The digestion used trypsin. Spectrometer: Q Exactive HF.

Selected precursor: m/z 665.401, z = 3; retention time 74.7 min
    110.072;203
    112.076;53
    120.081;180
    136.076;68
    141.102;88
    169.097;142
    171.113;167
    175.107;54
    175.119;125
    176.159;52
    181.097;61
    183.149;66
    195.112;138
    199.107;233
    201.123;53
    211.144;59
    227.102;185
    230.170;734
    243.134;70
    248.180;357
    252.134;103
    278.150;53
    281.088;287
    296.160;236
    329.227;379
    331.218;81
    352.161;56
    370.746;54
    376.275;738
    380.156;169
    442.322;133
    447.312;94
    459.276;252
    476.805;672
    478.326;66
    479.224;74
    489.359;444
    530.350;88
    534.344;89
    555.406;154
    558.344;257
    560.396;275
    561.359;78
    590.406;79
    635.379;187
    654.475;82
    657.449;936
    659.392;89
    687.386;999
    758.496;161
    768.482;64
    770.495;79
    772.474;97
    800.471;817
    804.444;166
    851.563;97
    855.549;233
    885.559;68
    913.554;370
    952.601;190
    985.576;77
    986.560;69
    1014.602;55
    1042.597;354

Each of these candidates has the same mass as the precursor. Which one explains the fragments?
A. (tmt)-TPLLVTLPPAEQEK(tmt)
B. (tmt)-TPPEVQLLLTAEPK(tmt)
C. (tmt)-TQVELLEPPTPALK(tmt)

Answer C: (tmt)-TQVELLEPPTPALK(tmt). b and y ions with a match: 2 for A, 2 for B and 16 for C.

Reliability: 99%
Peak assignments:
141.102  internal-PA-CO
169.097  internal-PA
171.113  internal-PT-CO
181.097  internal-PT-H2O
195.112  internal-PP
199.107  internal-PT
227.102  internal-EP
230.170  tag ion
243.134  internal-EL
278.150  internal-PPT-H2O
296.160  internal-PPT
329.227  y4++
331.218  b1
370.746  y5-H2O++
376.275  y1
459.276  b2
476.805  y7++
489.359  y2
530.350  a3
558.344  b3
560.396  y3
657.449  y4
659.392  parent-H2O+++
687.386  b4
758.496  y5
772.474  a5
800.471  b5
855.549  y6
885.559  a6
913.554  b6
952.601  y7
1014.602  a7
1042.597  b7
Another precursor seems to contribute: (tmt)-VLIVSEDPELPYM(ox)RPPLSK(tmt)/4 at m/z 665.13, with b2 442.322, b3 555.406, b4 654.475, y5 770.495, b7 985.576